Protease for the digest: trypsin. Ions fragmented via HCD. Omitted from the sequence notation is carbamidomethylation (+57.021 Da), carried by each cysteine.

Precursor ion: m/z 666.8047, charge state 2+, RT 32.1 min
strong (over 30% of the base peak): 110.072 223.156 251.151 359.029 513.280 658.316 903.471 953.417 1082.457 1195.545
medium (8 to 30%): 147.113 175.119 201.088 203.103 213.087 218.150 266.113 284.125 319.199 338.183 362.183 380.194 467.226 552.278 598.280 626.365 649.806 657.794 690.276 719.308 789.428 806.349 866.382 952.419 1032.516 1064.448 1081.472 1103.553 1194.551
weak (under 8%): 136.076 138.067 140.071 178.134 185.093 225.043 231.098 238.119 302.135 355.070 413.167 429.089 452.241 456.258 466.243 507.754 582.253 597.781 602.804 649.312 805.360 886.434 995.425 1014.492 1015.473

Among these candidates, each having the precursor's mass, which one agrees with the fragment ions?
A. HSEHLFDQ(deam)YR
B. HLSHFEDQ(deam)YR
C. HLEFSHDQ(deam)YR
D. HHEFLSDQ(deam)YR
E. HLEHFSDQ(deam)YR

The answer is C, HLEFSHDQ(deam)YR.

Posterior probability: 99%
Peak labels: 175.119 is y_1 | 338.183 is y_2 | 467.226 is y_3 | 582.253 is y_4 | 719.308 is y_5 | 806.349 is y_6 | 953.417 is y_7 | 1082.457 is y_8 | 1195.545 is y_9 | 598.280 is y_9^2 | 251.151 is b_2 | 380.194 is b_3 | 866.382 is b_7 | 995.425 is b_8 | 1064.448 is y_8-H2O | 362.183 is b_3-H2O | 223.156 is a_2 | 657.794 is precursor-H2O^2 | 110.072 is Imm-H | 136.076 is Imm-Y